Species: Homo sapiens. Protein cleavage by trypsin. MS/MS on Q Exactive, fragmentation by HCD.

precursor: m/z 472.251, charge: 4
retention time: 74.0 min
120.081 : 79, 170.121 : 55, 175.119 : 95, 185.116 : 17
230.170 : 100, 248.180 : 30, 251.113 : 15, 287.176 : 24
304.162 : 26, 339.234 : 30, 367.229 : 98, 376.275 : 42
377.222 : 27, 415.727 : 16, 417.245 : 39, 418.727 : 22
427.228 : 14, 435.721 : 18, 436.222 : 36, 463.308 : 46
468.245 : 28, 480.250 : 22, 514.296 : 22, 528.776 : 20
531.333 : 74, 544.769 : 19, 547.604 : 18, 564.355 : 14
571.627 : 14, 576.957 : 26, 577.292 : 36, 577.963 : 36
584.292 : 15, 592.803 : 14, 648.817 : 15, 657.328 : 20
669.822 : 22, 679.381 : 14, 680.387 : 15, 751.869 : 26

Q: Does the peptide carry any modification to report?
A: Yes, a TMT 6/10/11-plex tag on the N-terminus.

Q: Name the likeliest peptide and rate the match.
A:
- [+229.1629]-HFQREEQERLER (99%)

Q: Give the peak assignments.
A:
y(1): 175.119
y(2): 304.162
y(3): 417.245
y(4)^2+: 287.176
y(6)^2+: 415.727
y(7)^2+: 480.250
y(8)^2+: 544.769
b(1): 367.229
b(2): 514.296
b(6)^2+: 528.776
b(7)^2+: 592.803
b(8)^2+: 657.328
y(11)-17^2+: 751.869
b(7)-17^2+: 584.292
b(8)-17^2+: 648.817
a(1): 339.234
Imm-F: 120.081
cleaved tag: 230.170

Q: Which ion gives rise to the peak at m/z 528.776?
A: m/z 528.776 represents b(6)^2+, namely the first 6 residues (HFQREE), charge 2+.

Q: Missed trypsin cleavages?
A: 2 missed, following R4 and R9.

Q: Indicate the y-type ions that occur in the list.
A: y1, y2, y3, y4, y6, y7 and y8.